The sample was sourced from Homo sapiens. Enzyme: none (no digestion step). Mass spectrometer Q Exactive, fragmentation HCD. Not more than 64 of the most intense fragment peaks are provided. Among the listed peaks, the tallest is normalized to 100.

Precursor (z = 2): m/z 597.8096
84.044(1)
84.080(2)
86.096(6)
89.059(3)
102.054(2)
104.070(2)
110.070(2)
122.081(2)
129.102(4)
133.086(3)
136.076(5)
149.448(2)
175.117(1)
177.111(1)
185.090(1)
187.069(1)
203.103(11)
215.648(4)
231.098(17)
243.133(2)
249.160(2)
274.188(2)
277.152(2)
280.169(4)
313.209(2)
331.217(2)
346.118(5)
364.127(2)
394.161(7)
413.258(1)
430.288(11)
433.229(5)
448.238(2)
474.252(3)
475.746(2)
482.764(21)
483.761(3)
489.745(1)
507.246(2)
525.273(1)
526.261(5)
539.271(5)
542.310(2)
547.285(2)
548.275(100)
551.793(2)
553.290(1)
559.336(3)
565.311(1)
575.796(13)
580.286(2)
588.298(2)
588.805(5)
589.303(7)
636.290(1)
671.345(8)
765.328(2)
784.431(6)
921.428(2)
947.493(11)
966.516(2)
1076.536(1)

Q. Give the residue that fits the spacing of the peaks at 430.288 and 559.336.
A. Observed difference: 129.048. Matching residue: glutamate (E). Residue mass: 129.043.

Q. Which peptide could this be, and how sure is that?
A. TEYLEERRV
Match confidence: firm

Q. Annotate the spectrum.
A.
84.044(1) immonium E-H2O
84.080(2) ?
86.096(6) immonium L/I
89.059(3) ?
102.054(2) immonium E
104.070(2) ?
110.070(2) ?
122.081(2) ?
129.102(4) ?
133.086(3) ?
136.076(5) immonium Y
149.448(2) ?
175.117(1) ?
177.111(1) ?
185.090(1) ?
187.069(1) ?
203.103(11) a2
215.648(4) ?
231.098(17) b2
243.133(2) int(LE)
249.160(2) int(YL-CO)
274.188(2) y2
277.152(2) int(YL)
280.169(4) y4^2+
313.209(2) int(RR)
331.217(2) ?
346.118(5) ?
364.127(2) ?
394.161(7) b3
413.258(1) y3-NH3
430.288(11) y3
433.229(5) ?
448.238(2) ?
474.252(3) y7-NH3^2+
475.746(2) ?
482.764(21) y7^2+
483.761(3) ?
489.745(1) ?
507.246(2) b4
525.273(1) ?
526.261(5) ?
539.271(5) b8^2+
542.310(2) y4-NH3
547.285(2) y8^2+
548.275(100) ?
551.793(2) ?
553.290(1) ?
559.336(3) y4
565.311(1) ?
575.796(13) ?
580.286(2) ?
588.298(2) ?
588.805(5) parent-H2O^2+
589.303(7) parent-H2O^2+ isotope
636.290(1) b5
671.345(8) y5-NH3
765.328(2) b6
784.431(6) y6-NH3
921.428(2) b7
947.493(11) y7-NH3
966.516(2) ?
1076.536(1) y8-NH3

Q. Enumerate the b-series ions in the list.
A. b2, b3, b4, b5, b6, b7 and b8.

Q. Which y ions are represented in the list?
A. y2, y3, y4, y7 and y8.